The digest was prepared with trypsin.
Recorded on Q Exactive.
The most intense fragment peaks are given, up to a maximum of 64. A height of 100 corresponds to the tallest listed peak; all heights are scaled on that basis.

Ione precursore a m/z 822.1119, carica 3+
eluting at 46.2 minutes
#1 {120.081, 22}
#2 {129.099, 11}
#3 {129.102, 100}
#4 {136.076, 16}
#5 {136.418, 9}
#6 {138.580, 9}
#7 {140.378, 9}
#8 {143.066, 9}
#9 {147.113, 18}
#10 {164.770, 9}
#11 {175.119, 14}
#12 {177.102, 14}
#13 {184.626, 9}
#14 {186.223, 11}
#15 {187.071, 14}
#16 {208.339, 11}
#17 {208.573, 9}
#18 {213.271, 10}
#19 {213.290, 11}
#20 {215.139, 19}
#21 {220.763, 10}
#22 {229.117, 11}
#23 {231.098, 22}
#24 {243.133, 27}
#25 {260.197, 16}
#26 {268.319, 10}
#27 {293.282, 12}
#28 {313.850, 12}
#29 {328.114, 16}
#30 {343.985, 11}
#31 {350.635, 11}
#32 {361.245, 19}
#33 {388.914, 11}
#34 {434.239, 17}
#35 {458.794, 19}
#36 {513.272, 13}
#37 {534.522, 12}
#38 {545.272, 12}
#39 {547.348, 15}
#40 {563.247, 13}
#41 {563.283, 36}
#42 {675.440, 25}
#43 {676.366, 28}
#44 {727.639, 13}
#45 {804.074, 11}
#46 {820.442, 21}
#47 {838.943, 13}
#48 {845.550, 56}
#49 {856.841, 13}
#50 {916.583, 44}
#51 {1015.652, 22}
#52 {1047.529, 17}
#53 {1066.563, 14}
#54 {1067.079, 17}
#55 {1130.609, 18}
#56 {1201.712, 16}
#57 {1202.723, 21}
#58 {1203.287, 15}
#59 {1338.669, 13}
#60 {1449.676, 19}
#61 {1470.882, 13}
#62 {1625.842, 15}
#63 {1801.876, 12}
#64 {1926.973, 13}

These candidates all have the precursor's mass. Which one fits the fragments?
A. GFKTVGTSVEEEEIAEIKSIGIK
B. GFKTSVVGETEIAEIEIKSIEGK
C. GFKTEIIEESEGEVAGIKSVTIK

Option C, GFKTEIIEESEGEVAGIKSVTIK.

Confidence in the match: very high, 99%
Fragment annotation:
- 120.08: imm(F)
- 129.10: y1-H2O
- 147.11: y1
- 177.10: a2
- 187.07: int EG
- 215.14: int TI
- 229.12: int EV
- 231.10: int TE
- 243.13: int EI
- 260.20: y2
- 361.25: y3
- 434.24: b4
- 458.79: y9++
- 545.27: b5-H2O
- 547.35: y5
- 563.28: b5
- 675.44: y6
- 676.37: b6
- 845.55: y8
- 916.58: y9
- 1015.65: y10
- 1047.53: b9
- 1066.56: y20++
- 1130.61: y21++
- 1201.71: y12
- 1202.72: y12 M+1
- 1449.68: b13